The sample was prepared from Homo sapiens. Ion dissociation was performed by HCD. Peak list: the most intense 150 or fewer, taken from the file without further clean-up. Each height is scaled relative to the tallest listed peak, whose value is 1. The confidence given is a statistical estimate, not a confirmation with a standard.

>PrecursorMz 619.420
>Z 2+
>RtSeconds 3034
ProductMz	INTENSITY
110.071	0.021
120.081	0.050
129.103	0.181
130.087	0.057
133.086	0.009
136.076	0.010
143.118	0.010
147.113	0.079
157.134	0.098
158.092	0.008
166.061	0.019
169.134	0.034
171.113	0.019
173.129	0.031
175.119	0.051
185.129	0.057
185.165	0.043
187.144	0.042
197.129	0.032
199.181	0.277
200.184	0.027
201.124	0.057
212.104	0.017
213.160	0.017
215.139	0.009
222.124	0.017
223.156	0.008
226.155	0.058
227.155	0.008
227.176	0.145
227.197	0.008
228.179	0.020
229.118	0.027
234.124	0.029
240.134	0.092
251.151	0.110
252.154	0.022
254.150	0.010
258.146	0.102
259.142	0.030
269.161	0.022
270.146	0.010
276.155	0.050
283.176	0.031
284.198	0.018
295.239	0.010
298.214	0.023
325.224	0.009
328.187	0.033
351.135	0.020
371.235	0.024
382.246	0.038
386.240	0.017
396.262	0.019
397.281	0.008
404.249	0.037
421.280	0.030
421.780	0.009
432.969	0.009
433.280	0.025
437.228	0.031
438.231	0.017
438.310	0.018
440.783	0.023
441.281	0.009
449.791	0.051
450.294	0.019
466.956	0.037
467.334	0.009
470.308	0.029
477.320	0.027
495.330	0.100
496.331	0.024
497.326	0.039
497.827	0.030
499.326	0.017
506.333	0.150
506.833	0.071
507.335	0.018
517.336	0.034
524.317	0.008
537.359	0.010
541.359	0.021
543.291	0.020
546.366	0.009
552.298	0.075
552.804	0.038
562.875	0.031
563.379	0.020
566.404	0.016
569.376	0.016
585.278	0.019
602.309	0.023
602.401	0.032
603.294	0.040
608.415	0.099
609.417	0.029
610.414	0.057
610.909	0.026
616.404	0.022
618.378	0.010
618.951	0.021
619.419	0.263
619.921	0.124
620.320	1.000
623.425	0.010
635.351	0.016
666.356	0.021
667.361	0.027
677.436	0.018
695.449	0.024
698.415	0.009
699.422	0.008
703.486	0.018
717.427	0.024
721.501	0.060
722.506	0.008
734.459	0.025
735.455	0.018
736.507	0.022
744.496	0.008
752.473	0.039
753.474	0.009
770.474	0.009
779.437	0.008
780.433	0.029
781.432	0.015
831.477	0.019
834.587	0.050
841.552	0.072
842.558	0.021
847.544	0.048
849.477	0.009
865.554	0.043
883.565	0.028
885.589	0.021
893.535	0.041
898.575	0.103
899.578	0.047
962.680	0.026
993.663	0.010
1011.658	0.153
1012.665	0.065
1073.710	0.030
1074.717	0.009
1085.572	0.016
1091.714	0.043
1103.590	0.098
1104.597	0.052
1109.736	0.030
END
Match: LILGPKVIKEK - probable, 90%
Elemental formula: C59H108N14O14; Calculated monoisotopic mass: 1236.8169 Da; Share of listed intensity explained: 46%; Backbone bonds with an ion: 10 of 10; Protein match: BPI fold-containing family B member 1 (BPIFB1, Q8TDL5); Protein positions: 29-39; Organism: Homo sapiens; Order not fixed by the main ion series: none
Ions assigned: 147.113 (y1+) | 276.155 (y2+) | 404.249 (y3+) | 517.336 (y4+) | 616.404 (y5+) | 744.496 (y6+) | 841.552 (y7+) | 421.280 (y7++) | 898.575 (y8+) | 449.791 (y8++) | 1011.658 (y9+) | 506.333 (y9++) | 562.875 (y10++) | 227.176 (b2+) | 397.281 (b4+) | 721.501 (b7+) | 834.587 (b8+) | 962.680 (b9+) | 1091.714 (b10+) | 546.366 (b10++) | 129.103 (y1-H2O+) | 130.087 (y1-NH3+) | 258.146 (y2-H2O+) | 386.240 (y3-H2O+) | 499.326 (y4-H2O+) | 440.783 (y8-H2O++) | 497.326 (y9-H2O++) | 703.486 (b7-H2O+) | 1073.710 (b10-H2O+) | 537.359 (b10-H2O++) | 199.181 (a2+) | 610.414 (precursor-H2O++) | 619.419 (precursor++) | 143.118 (int. LG-CO) | 171.113 (int. LG) | 185.165 (int. VI-CO) | 213.160 (int. VI) | 226.155 (int. PK) | 283.176 (int. GPK) | 284.198 (int. ILG) | 325.224 (int. PKV) | 382.246 (int. GPKV) | 396.262 (int. LGPK) | 438.310 (int. PKVI) | 566.404 (int. PKVIK) | 695.449 (int. PKVIKE) | 200.184 (a2+ M+1) | 228.179 (b2+ M+1) | 421.780 (y7++ M+1) | 441.281 (y8-H2O++ M+1) | 450.294 (y8++ M+1) | 497.827 (y9-H2O++ M+1) | 506.833 (y9++ M+1) | 507.335 (y9++ M+2) | 563.379 (y10++ M+1) | 619.921 (precursor++ M+1) | 722.506 (b7+ M+1) | 842.558 (y7+ M+1) | 899.578 (y8+ M+1) | 1012.665 (y9+ M+1) | 1074.717 (b10-H2O+ M+1)